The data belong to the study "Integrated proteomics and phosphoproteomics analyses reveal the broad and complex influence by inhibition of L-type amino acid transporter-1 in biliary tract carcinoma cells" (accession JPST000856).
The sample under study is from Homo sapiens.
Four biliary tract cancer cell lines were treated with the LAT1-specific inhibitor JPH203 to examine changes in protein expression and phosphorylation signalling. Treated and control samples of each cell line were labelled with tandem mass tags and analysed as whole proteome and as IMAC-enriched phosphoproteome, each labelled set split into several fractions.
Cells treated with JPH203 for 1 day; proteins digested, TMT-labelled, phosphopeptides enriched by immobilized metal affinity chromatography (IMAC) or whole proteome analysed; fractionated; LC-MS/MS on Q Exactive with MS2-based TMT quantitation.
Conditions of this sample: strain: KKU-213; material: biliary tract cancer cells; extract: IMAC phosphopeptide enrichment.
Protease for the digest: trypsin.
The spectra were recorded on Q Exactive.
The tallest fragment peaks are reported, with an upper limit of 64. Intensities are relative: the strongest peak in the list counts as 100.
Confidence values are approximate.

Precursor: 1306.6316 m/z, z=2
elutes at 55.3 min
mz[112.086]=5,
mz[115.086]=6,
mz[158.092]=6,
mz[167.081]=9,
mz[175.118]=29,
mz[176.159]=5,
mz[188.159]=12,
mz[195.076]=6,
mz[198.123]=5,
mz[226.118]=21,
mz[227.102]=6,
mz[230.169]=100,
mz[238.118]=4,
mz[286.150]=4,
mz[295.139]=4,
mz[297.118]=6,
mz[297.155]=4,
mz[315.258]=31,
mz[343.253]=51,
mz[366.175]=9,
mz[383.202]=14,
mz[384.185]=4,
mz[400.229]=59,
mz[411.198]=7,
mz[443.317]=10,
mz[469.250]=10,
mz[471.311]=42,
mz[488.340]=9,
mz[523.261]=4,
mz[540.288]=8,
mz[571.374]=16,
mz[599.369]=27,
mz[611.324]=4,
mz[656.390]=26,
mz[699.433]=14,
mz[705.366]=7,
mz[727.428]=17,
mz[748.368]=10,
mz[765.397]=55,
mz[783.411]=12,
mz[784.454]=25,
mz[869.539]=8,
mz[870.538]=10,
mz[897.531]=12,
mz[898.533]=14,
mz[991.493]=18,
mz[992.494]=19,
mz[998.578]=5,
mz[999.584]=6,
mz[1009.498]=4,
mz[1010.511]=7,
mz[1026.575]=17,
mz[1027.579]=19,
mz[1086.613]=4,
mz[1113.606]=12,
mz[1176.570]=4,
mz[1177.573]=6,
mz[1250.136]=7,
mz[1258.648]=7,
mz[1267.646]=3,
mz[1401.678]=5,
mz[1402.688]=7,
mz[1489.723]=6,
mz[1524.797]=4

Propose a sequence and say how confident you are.
(+229.16)-LQQGAGLESPQGQPEPGAAS(+79.97)PQR
P(correct): 99%
Other contenders: none close

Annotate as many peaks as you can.
112.086 [R-NH3 immonium] | 158.092 [y1-NH3] | 175.118 [y1] | 198.123 [int PQ-CO] | 226.118 [int PQ] | 227.102 [int PE] | 230.169 [cleaved tag] | 286.150 [y2-NH3] | 297.155 [int PGAA] | 315.258 [a1] | 343.253 [b1] | 383.202 [y3-NH3] | 400.229 [y3] | 411.198 [int PQGQ] | 443.317 [a2] | 469.250 [y4-H3PO4] | 471.311 [b2] | 540.288 [y5-H3PO4] | 571.374 [a3] | 599.369 [b3] | 611.324 [y6-H3PO4] | 656.390 [b4] | 699.433 [a5] | 727.428 [b5] | 765.397 [y8-H3PO4] | 784.454 [b6] | 869.539 [a7] | 897.531 [b7] | 991.493 [y10-H3PO4] | 992.494 [y10-H3PO4 isotope] | 998.578 [a8] | 1026.575 [b8] | 1027.579 [b8 isotope] | 1113.606 [b9] | 1176.570 [y12-H3PO4] | 1401.678 [y14-H3PO4] | 1402.688 [y14-H3PO4 isotope]

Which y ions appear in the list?
y1 and y3.

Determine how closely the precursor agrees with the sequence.
By calculation the m/z is 1306.6370, which means an error of -4.1 ppm.

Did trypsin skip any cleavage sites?
No missed sites.